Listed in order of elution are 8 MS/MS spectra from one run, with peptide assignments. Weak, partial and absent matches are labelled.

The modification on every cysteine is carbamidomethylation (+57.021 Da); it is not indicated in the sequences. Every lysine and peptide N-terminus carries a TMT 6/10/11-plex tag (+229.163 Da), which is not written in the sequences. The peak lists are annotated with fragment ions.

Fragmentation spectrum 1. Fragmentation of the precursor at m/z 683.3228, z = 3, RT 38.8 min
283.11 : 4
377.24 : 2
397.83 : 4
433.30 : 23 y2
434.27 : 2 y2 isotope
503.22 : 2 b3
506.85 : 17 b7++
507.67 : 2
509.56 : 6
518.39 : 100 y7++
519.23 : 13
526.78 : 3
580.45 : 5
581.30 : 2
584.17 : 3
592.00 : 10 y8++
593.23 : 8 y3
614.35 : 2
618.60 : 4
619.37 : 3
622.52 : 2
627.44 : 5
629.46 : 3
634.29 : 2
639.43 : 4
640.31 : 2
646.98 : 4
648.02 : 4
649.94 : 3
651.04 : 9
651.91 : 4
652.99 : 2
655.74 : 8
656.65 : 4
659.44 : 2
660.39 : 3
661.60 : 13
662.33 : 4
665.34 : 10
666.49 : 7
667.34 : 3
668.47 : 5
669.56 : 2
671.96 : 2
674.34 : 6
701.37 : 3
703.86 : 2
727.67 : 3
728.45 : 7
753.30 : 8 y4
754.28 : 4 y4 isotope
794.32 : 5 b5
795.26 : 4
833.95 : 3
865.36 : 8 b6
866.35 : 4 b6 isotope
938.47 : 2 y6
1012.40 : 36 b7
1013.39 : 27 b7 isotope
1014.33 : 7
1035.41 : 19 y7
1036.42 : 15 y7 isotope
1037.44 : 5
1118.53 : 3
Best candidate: GSEYQAM[+15.9949]PGQCCGK at M+1 (secure, 99%)
Mods: oxidation on M7; Elemental formula: C78[13C]8H137N21[15N]2O28S3; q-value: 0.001

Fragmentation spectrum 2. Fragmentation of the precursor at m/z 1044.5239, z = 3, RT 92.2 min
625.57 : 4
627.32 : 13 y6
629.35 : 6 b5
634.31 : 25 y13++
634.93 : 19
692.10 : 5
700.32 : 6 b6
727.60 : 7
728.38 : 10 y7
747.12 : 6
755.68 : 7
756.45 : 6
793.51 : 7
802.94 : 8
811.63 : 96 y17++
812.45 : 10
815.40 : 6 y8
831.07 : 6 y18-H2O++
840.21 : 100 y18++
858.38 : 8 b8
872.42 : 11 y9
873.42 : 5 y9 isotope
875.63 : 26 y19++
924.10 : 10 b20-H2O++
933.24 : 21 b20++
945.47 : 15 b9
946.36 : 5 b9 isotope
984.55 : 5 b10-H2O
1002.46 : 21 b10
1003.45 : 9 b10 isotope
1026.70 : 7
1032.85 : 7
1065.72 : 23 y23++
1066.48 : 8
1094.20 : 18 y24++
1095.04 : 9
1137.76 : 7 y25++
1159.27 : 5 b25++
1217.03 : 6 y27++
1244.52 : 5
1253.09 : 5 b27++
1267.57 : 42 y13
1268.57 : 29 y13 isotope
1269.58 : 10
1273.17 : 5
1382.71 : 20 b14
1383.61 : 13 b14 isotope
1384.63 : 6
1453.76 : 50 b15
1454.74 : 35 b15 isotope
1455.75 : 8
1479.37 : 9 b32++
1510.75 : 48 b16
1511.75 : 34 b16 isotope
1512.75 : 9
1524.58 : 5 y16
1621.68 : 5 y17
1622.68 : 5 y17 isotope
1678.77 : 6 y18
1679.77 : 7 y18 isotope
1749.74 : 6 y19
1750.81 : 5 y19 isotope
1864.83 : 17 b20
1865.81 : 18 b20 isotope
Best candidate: GPTGSAGTSGPP[+15.9949]GLAGPP[+15.9949]GSP[+15.9949]GPQGSTGPQGIR (outside chance, 30%)

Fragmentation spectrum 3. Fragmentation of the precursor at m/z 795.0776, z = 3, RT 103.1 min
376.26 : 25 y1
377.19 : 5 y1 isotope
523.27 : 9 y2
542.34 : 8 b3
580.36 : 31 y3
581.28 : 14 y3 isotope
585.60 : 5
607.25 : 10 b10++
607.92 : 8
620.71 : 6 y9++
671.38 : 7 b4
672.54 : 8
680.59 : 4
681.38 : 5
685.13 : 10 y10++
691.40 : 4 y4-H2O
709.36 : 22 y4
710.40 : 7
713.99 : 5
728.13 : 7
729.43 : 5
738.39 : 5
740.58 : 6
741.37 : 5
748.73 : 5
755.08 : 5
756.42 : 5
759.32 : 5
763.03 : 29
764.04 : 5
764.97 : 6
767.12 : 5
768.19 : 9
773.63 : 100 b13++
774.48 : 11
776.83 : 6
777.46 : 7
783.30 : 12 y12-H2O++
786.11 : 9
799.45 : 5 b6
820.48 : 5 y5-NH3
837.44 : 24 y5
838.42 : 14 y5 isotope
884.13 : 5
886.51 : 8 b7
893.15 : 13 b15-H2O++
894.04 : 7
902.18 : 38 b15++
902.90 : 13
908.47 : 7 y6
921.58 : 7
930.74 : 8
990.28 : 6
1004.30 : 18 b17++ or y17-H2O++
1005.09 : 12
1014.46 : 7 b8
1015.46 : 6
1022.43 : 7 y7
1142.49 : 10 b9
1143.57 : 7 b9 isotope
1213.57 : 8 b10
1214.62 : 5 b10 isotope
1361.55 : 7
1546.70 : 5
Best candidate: QLAEGASQQAM[+15.9949]NAQEGFK at M+1 (probable, 90%)
Mods: oxidation on M11; Elemental formula: C95[13C]8H166N26[15N]2O34S; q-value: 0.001

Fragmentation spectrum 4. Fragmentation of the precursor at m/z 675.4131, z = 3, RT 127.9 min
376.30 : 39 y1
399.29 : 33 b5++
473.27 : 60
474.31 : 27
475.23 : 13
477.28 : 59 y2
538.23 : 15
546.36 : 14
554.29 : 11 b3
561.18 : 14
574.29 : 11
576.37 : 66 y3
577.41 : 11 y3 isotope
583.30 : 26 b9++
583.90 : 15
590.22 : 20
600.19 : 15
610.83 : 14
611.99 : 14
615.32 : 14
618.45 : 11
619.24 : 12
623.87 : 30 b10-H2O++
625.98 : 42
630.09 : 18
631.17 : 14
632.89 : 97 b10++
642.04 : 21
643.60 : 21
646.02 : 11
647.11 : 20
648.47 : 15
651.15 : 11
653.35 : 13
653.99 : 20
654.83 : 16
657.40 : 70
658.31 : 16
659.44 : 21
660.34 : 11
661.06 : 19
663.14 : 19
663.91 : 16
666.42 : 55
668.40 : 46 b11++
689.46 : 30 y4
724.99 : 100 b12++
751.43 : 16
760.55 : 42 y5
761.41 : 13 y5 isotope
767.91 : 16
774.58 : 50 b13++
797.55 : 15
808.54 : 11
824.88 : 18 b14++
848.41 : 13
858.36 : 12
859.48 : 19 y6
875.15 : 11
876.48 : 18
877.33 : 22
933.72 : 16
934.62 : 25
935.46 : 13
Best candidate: ARPQDLGPTVAIVTK (secure, 99%)
Mods: only the fixed ones; Elemental formula: C85[13C]8H160N22[15N]2O25

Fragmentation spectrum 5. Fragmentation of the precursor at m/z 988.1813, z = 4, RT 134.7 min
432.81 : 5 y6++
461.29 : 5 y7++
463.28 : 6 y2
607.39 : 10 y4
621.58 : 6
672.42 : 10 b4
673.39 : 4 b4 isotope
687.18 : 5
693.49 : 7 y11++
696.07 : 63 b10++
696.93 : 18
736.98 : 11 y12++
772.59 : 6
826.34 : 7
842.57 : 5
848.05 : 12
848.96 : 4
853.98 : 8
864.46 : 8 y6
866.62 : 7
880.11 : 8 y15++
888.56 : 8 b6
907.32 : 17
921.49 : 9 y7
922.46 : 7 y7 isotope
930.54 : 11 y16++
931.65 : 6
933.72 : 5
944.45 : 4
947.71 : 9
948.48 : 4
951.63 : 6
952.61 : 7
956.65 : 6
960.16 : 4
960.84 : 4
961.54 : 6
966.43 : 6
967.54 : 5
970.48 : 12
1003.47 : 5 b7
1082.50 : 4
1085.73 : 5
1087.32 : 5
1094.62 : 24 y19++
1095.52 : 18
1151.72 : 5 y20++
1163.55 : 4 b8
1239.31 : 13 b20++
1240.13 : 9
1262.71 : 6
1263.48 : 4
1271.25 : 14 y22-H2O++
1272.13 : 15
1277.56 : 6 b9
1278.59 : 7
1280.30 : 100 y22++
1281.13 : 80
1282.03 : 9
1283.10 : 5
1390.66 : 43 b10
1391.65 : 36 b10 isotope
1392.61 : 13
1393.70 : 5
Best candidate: SLLESEDCNLPCNPCATTNASGSCCGPCGSSK at M+1 (probable, 95%)
Mods: only the fixed ones; Elemental formula: C149[13C]8H256N44[15N]2O60S6; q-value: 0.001

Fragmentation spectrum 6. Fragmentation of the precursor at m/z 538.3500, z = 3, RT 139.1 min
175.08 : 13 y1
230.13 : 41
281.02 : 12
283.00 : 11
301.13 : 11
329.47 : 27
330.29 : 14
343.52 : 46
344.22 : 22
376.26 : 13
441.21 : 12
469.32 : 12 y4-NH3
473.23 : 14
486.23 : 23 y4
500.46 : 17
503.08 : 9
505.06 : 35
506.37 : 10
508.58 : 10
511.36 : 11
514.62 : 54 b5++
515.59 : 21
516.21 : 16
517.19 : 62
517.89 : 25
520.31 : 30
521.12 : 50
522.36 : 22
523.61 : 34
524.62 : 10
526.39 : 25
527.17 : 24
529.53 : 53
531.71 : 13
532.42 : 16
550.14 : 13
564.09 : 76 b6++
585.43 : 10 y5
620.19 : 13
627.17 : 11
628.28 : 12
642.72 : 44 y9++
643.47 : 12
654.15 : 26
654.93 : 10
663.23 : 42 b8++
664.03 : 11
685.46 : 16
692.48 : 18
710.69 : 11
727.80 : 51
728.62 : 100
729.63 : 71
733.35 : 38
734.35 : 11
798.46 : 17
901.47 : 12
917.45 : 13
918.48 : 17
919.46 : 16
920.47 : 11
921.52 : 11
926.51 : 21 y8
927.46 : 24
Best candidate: VKPPFVPTIR at M+1 (secure, 98%)
Mods: only the fixed ones; Elemental formula: C72[13C]8H132N16[15N]2O16; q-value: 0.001

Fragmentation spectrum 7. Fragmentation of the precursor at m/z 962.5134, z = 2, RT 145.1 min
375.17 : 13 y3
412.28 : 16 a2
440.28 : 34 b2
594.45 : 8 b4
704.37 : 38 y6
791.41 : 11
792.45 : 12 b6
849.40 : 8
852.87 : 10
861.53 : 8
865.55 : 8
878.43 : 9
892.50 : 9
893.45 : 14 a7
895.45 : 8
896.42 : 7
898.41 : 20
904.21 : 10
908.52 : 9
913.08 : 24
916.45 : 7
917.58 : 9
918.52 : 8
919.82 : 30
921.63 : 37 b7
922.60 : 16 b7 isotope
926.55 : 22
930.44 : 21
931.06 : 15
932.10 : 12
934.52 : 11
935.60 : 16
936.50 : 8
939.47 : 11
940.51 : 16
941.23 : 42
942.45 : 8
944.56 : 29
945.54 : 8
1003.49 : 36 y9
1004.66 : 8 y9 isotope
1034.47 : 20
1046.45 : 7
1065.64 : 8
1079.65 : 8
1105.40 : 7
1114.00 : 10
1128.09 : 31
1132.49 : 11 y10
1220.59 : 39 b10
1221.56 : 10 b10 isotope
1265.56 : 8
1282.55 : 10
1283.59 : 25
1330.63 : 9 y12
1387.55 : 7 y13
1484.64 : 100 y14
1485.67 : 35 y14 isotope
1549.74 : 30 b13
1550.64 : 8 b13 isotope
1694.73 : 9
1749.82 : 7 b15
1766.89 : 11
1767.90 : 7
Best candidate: PLPGPTEPSDTLDSIR (secure, 99%)
Mods: only the fixed ones; Elemental formula: C81[13C]4H139N20[15N]O29

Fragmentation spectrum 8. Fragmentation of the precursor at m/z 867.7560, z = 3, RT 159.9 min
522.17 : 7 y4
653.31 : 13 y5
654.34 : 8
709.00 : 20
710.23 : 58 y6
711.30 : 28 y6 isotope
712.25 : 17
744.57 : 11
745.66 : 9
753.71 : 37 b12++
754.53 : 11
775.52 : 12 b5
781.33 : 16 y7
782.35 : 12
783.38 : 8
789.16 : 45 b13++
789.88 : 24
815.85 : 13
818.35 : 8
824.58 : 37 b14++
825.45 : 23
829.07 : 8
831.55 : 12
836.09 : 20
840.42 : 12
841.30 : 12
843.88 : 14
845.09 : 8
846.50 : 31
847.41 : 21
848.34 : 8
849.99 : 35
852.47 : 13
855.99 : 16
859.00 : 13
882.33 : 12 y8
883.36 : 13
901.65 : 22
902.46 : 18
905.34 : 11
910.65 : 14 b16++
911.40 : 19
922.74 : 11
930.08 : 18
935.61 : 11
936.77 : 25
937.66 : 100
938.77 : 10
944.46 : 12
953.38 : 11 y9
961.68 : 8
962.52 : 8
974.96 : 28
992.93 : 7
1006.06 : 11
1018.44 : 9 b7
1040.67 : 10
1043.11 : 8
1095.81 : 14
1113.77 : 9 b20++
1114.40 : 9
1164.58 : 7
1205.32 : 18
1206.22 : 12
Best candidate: AFVEVNEEGTEAAAATAGMM[+15.9949]TVR at M+1 (favoured, 80%); AFVEVNEEGTEAAAATAGM[+15.9949]MTVR at M+1 (outside chance, 15%)

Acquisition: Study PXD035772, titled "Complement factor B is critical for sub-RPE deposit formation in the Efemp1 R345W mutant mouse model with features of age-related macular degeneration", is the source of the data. Taxonomy: Mus musculus. The proteins were cleaved with trypsin. Instrument: Orbitrap Fusion Lumos, CID. Expect fragment mass errors of up to 0.5 m/z.